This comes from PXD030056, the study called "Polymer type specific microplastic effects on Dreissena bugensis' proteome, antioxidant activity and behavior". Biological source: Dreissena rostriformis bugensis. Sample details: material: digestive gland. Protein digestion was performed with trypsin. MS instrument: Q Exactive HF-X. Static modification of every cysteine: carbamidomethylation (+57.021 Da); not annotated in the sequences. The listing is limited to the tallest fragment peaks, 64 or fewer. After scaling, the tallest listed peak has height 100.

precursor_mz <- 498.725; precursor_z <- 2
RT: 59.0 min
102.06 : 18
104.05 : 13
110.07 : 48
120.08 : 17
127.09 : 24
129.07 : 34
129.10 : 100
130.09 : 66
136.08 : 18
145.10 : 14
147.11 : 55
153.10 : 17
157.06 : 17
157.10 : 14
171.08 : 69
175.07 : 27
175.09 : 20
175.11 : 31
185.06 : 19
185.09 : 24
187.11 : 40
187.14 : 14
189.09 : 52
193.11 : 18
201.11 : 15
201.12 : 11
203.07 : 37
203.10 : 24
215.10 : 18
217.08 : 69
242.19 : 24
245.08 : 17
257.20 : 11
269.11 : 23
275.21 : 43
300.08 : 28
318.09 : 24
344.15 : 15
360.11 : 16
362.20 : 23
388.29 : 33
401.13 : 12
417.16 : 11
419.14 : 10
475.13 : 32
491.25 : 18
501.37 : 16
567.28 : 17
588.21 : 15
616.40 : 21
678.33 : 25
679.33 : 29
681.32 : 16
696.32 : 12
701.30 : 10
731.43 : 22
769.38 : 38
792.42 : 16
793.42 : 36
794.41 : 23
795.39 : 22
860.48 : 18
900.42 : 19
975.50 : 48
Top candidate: HMYWTMK 0.80
Observed mass: 995.435 Da
Assignments: 104.05: imm. M, 110.07: imm. H, 129.10: y1-H2O, 130.09: y1-NH3, 136.08: imm. Y, 147.11: y1, 269.11: b2, 701.30: b5-H2O
Probably co-isolated: TDSDVDEDDILKK, 3+, precursor 498.24. Ions: 217.08: b2, 275.21: y2, 388.29: y3, 419.14: b4, 501.37: y4, 616.40: y5, 731.43: y6, 860.48: y7, 975.50: y8